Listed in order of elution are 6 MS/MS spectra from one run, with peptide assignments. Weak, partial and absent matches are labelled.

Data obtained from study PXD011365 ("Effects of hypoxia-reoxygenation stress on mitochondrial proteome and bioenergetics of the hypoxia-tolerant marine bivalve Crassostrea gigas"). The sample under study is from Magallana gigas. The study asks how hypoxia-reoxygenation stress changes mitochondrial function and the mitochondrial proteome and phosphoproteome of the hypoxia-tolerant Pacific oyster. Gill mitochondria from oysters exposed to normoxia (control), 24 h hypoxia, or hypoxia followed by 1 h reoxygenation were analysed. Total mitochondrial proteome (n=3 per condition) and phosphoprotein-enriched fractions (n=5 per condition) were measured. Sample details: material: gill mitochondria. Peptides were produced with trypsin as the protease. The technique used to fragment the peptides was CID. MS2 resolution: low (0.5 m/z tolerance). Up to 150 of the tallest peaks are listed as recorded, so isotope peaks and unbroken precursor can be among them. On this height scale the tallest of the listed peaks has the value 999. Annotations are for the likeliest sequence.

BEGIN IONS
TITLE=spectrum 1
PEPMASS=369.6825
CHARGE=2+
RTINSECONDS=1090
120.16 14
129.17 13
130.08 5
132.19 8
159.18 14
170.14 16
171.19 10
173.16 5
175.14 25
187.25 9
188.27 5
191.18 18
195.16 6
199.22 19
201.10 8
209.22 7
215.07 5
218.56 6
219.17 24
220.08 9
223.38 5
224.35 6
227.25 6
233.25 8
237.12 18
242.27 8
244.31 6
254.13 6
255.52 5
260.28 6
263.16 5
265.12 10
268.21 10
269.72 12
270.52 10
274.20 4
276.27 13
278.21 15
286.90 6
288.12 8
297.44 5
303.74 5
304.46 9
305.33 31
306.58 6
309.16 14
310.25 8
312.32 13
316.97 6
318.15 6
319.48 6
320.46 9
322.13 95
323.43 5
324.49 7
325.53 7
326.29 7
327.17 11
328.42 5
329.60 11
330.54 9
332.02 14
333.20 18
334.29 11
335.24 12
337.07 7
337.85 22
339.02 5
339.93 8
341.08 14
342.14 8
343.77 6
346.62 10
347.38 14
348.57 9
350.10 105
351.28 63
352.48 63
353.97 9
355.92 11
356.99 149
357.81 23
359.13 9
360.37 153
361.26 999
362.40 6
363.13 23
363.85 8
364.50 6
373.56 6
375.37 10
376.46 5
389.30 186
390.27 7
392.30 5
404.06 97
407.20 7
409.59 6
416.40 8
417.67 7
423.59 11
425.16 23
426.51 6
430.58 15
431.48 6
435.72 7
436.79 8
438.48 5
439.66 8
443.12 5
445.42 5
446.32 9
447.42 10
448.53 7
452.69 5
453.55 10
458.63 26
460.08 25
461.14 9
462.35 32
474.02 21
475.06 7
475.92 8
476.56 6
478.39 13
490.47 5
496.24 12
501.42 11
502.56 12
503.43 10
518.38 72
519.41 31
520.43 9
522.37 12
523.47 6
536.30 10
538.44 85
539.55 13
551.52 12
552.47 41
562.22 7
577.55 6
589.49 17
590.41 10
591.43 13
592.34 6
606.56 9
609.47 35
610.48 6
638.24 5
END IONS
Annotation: {"389.30": "b_4", "350.10": "y_3", "390.27": "b_4 isotope"}
Likeliest peptide: MSGLLSM
Confidence in the match: good, 85%
Mods: none; Formula: C30H55N7O10S2; Cleavage: one end was not made by the enzyme

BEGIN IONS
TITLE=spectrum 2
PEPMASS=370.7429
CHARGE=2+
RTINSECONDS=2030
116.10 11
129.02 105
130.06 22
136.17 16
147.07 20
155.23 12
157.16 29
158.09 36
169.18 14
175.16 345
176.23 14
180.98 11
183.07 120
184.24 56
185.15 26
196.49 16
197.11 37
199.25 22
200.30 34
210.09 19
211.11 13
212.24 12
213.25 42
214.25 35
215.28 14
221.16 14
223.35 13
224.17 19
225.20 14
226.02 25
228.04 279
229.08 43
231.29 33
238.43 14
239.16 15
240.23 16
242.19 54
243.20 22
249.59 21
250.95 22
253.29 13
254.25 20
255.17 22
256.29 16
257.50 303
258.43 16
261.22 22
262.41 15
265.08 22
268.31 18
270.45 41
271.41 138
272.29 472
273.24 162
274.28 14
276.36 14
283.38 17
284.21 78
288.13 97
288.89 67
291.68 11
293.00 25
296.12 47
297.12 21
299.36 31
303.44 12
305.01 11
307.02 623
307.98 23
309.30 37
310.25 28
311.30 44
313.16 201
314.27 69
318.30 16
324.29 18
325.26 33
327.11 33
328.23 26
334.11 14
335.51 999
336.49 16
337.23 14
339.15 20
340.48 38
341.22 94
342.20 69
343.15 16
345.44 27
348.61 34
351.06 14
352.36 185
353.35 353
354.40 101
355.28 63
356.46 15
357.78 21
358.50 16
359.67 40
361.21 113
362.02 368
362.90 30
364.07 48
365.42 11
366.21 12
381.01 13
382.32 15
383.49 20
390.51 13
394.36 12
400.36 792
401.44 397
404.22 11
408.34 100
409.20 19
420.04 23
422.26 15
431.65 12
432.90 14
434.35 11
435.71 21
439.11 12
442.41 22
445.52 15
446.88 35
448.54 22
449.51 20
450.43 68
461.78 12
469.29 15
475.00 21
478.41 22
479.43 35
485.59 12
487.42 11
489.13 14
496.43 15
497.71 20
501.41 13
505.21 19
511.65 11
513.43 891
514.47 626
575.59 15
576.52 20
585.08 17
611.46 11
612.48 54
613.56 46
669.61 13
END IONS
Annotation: {"335.51": "y_6^2+", "513.43": "y_4", "400.36": "y_3", "307.02": "y_5^2+", "272.29": "y_2", "362.02": "parent-18^2+", "175.16": "y_1", "257.50": "y_4^2+", "228.04": "b_3", "313.16": "a_4", "129.02": "b_2", "341.22": "b_4", "612.48": "y_5"}
Likeliest peptide: AGVLKPR
Confidence in the match: firm, 99%
Mods: none; Formula: C33H61N11O8; Cleavage: one end was not made by the enzyme

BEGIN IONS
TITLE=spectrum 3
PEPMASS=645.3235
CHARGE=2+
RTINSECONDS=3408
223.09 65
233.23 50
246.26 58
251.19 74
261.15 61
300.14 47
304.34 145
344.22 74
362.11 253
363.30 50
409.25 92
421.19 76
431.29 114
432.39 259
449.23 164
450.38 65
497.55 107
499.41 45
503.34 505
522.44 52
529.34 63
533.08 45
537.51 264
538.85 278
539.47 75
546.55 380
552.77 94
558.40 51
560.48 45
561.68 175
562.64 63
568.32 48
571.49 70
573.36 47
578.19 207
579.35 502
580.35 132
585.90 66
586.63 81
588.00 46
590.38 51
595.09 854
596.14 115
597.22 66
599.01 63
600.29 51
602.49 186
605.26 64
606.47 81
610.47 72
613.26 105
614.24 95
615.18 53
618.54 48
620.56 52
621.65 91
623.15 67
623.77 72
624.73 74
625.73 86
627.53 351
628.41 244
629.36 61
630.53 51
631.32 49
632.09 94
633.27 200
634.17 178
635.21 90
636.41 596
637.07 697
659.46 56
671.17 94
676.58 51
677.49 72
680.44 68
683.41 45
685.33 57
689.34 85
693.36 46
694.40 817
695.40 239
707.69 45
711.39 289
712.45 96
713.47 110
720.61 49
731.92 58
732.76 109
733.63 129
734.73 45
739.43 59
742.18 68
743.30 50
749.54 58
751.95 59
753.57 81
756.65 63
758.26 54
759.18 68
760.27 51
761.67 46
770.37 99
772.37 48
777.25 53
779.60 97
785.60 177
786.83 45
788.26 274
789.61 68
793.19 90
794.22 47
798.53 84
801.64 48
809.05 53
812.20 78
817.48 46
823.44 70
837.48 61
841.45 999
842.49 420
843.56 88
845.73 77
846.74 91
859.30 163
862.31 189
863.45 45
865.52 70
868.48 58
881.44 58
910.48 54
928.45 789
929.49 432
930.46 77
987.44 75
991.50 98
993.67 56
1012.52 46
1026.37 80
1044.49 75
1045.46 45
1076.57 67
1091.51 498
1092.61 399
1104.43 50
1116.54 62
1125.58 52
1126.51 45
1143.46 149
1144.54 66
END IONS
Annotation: {"841.45": "y_7", "595.09": "y_10^2+", "694.40": "y_6", "928.45": "y_8", "636.41": "parent-18^2+", "579.35": "y_5", "1091.51": "y_9", "929.49": "y_8 isotope", "842.49": "y_7 isotope", "1092.61": "y_9 isotope", "546.55": "y_9^2+", "711.39": "b_6", "362.11": "b_3", "695.40": "y_6 isotope", "578.19": "b_5-18", "449.23": "b_4", "1143.46": "b_10", "580.35": "y_5 isotope", "431.29": "b_4-18", "712.45": "b_6 isotope", "409.25": "y_3", "1044.49": "b_9", "344.22": "b_3-18", "1144.54": "b_10 isotope", "450.38": "b_4 isotope", "246.26": "y_2", "881.44": "b_8", "910.48": "y_8-18", "1125.58": "b_10-18", "363.30": "b_3 isotope", "693.36": "b_6-18", "1045.46": "b_9 isotope"}
Likeliest peptide: TPYSFN(deam)GLYVK
Confidence in the match: firm, 99%
Mods: deamidation on N6; Formula: C62H88N12O18

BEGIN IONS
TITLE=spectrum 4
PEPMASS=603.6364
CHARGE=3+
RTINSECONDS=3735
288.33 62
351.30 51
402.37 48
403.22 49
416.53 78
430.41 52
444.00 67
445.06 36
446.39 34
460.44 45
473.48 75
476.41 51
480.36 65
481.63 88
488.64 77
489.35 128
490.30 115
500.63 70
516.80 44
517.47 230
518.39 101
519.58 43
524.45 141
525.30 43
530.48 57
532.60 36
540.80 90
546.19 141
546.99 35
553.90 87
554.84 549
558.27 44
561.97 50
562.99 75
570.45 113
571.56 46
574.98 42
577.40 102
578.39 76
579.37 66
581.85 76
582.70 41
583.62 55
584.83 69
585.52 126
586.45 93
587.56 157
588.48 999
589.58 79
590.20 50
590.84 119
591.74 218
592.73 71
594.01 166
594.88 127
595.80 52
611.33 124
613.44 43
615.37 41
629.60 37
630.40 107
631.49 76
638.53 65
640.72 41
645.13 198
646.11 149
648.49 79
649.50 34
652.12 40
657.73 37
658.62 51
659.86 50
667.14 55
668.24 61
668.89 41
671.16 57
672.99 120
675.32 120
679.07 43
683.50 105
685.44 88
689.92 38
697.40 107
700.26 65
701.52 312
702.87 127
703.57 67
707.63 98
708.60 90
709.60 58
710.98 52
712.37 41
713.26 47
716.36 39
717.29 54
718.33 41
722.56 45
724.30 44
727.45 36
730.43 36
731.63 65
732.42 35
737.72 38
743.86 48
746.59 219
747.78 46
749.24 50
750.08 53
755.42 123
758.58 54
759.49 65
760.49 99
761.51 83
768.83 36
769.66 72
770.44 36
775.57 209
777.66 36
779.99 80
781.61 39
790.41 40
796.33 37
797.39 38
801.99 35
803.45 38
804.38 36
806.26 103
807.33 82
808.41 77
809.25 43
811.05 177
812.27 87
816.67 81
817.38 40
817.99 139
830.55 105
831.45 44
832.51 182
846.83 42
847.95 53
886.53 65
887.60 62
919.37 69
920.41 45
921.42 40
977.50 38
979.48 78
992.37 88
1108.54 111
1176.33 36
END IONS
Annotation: {"588.48": "y_5", "554.84": "b_9^2+", "701.52": "y_6", "832.51": "b_7", "817.99": "b_14^2+", "489.35": "y_8^2+", "611.33": "b_10^2+", "570.45": "y_5-18", "1108.54": "b_9", "697.40": "b_12^2+", "830.55": "y_7", "683.50": "y_6-18", "685.44": "b_6", "589.58": "y_5 isotope", "979.48": "b_8", "288.33": "y_2", "571.56": "y_5-18 isotope", "831.45": "y_7 isotope", "977.50": "y_8"}
Likeliest peptide: NGEREVFFELN(deam)GQLR
Confidence in the match: good, 95%
Mods: deamidation on N11; Formula: C79H121N23O26

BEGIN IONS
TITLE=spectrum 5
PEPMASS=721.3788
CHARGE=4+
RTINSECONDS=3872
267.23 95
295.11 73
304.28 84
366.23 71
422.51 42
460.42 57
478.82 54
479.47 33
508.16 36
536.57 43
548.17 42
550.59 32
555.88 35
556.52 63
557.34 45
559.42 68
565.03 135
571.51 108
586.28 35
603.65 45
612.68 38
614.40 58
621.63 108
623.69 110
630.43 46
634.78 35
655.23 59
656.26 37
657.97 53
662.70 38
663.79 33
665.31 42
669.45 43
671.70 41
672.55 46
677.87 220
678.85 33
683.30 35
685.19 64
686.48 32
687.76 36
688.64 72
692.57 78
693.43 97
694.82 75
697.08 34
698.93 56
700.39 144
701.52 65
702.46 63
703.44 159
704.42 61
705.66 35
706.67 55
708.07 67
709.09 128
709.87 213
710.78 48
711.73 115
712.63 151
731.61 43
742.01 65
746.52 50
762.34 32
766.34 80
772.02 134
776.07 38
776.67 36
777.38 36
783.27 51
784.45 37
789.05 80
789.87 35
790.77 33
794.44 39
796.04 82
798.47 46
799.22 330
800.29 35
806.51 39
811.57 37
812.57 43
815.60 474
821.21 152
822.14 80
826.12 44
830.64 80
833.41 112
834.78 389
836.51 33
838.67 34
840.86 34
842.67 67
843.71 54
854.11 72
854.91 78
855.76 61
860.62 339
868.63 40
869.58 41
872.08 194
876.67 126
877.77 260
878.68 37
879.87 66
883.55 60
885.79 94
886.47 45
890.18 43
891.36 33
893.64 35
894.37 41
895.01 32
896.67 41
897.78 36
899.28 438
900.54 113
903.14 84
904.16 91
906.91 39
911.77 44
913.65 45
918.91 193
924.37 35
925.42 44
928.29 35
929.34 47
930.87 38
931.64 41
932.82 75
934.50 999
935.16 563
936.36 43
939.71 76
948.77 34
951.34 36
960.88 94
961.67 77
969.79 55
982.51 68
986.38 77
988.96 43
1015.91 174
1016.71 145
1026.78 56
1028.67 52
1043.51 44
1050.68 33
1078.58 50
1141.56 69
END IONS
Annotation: {"799.22": "y_21^3+", "877.77": "y_15^2+", "821.21": "y_14^2+ or b_15-17^2+", "565.03": "b_10^2+", "621.63": "b_11^2+", "885.79": "y_23^3+ or b_16-17^2+", "304.28": "y_2", "766.34": "y_6-17"}
Likeliest peptide: KVEMTQLNAILSSNKEALQNLHDER picked at isotope +1
Confidence in the match: good, 90%
Mods: none; Formula: C121H205N37O42S

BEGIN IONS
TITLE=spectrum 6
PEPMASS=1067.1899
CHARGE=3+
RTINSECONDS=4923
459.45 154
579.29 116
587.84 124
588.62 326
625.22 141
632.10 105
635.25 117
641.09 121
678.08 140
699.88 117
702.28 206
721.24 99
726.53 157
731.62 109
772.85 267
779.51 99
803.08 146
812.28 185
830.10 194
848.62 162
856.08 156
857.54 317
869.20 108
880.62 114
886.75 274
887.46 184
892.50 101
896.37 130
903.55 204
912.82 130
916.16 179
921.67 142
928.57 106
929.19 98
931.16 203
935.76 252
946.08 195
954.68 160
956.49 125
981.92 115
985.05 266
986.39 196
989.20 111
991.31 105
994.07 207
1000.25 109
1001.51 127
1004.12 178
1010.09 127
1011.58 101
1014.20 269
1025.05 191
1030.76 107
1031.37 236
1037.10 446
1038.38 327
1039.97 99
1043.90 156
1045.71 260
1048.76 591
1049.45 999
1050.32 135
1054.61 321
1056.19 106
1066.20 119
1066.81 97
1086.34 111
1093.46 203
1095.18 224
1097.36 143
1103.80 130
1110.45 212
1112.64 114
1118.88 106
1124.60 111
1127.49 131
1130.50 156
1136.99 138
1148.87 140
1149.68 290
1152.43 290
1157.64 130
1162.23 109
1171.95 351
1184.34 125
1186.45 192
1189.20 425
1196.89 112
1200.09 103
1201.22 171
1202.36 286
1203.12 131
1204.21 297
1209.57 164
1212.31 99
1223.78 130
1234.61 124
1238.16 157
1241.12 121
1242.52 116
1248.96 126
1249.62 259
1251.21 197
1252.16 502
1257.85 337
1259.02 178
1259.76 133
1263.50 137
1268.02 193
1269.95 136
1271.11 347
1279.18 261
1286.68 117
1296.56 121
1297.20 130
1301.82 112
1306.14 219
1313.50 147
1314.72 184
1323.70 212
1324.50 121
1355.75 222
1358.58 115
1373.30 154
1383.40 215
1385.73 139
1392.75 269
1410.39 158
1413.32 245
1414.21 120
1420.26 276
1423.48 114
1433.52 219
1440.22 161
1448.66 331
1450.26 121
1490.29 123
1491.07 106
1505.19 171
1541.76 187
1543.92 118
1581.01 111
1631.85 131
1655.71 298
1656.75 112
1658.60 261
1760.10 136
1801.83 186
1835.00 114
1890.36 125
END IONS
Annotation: {"1448.66": "y_25^2+", "1038.38": "b_10", "1655.71": "b_15", "1420.26": "b_25^2+", "1658.60": "y_14", "1249.62": "b_22^2+", "1306.14": "b_23^2+", "830.10": "y_14^2+", "1209.57": "y_21^2+", "1130.50": "y_19^2+", "1296.56": "b_12-18", "1656.75": "b_15 isotope", "1011.58": "y_8"}
Likeliest peptide: FVGYENAGTVEFLLDPSGQYYFIEVNAR picked at isotope +1
Confidence in the match: fair, 75%